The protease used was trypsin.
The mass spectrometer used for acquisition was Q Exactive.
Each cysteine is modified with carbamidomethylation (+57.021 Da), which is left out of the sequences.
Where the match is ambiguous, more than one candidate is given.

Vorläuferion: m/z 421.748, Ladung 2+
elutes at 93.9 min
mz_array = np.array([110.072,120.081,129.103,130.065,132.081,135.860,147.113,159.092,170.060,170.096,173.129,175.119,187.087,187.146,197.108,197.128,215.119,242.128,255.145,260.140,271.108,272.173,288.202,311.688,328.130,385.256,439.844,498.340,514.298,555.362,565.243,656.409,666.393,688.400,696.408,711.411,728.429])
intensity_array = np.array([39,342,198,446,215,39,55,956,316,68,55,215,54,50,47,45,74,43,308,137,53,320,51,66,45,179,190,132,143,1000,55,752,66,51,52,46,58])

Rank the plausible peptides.
WTGLLPR
P(correct): 0.99

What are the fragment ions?
175.119  y1
272.173  y2
385.256  y3
498.340  y4
555.362  y5
656.409  y6
255.145  y2-NH3
260.140  a2
159.092  W immonium

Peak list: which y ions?
y1, y2, y3, y4, y5 and y6.

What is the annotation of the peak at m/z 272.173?
m/z 272.173 corresponds to y2, i.e. the last 2 residues (PR), charge 1+.

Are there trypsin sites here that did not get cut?
None.